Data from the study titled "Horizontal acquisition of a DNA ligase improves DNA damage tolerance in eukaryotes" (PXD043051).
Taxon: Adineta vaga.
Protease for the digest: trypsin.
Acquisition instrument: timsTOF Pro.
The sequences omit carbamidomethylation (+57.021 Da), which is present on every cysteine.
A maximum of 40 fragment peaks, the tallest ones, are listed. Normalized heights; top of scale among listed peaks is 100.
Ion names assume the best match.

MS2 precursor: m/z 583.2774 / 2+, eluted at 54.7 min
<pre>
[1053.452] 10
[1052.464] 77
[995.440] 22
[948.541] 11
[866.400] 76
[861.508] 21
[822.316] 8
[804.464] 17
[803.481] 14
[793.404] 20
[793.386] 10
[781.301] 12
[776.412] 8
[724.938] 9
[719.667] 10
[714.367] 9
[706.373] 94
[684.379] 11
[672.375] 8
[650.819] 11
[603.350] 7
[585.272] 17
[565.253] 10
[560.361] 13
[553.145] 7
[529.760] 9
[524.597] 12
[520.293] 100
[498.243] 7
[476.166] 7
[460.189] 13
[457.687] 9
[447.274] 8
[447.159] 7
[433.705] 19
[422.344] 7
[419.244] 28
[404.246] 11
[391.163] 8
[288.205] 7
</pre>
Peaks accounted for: y2 at 288.205 | y3 at 419.244 | y6²⁺ at 433.705 | b4 at 460.189 | y4 at 520.293 | y5 at 706.373 | y6 at 866.400 | y7 at 995.440 | y8 at 1052.464
Proposed sequence: LGECWTMLR (99%)
Monoisotopic mass: 1164.5420 Da; Bond coverage: 7 of 8; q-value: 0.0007; Precursor neutral mass: 1164.540 Da; Order not shown by the fragments: L8-R9